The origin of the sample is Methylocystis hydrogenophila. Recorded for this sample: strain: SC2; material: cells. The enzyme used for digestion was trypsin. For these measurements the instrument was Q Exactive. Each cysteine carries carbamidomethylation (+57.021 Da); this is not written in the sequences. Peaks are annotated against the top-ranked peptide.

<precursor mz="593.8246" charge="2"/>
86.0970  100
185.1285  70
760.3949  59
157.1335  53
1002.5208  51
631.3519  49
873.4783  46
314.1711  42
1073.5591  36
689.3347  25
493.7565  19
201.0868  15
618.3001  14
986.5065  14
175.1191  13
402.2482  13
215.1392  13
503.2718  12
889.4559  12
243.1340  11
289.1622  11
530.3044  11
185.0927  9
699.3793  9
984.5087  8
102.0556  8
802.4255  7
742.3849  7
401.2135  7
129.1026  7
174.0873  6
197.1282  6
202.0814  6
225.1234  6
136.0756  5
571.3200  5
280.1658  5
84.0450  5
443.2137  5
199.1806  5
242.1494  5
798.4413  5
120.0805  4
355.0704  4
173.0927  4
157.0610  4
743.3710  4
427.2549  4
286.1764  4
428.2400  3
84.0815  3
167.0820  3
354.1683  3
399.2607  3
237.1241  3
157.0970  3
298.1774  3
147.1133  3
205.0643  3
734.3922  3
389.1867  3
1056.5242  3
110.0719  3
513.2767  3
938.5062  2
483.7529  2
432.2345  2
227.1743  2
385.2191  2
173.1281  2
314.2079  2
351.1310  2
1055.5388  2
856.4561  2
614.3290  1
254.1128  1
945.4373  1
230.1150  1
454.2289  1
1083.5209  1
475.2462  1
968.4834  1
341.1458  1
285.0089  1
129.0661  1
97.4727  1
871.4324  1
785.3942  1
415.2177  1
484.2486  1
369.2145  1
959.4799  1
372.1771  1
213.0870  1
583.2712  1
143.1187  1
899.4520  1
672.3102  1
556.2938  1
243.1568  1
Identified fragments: no ion series assigned
Best match: no reliable match
Observed mass: 1185.635 Da